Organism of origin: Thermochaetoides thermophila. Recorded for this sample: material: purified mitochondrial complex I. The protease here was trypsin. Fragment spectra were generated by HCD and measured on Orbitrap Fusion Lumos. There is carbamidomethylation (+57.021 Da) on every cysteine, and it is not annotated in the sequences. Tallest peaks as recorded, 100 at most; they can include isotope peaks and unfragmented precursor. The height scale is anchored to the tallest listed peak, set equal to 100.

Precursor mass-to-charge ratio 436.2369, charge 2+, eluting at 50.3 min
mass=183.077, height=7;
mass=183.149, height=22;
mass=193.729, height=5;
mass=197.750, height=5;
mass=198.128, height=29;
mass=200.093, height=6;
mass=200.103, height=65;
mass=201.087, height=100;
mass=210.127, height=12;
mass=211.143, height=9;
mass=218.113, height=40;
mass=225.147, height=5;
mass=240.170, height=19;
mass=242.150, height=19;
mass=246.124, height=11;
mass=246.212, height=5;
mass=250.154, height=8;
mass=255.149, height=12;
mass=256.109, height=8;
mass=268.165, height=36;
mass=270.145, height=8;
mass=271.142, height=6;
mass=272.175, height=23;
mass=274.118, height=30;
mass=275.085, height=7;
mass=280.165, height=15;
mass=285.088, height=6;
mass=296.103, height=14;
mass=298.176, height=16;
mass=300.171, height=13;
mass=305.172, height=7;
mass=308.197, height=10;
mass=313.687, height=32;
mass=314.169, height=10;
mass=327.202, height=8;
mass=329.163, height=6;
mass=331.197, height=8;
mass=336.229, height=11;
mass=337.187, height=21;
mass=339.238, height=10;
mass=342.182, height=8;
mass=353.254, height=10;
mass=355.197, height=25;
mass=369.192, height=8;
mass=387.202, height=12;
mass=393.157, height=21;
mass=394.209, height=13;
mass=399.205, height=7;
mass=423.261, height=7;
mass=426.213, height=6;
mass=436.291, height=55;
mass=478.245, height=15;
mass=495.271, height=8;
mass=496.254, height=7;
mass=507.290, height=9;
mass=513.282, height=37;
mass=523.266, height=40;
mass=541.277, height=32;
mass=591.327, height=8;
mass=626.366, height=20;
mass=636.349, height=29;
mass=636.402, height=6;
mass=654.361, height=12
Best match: GPLSWLQA
Certainty: good
Modified residues: none
Molecular formula: C41H62N10O11
Monoisotopic mass: 870.4600 Da
Matched intensity: 52%
Backbone bonds with an ion: 4 of 7
Observed mass: 870.459 Da
Matched peaks:
* 200.103 = y2-H2O+
* 201.087 = y2-NH3+
* 218.113 = y2+
* 240.170 = a3+
* 250.154 = b3-H2O+
* 268.165 = b3+
* 280.165 = internal PLS-H2O
* 298.176 = internal PLS
* 314.169 = y3-NH3+
* 327.202 = a4+
* 331.197 = y3+
* 337.187 = b4-H2O+
* 355.197 = b4+
* 369.192 = internal LSW-H2O
* 387.202 = internal LSW
* 513.282 = a5+
* 523.266 = b5-H2O+
* 541.277 = b5+
* 626.366 = a6+
* 636.349 = b6-H2O+
* 654.361 = b6+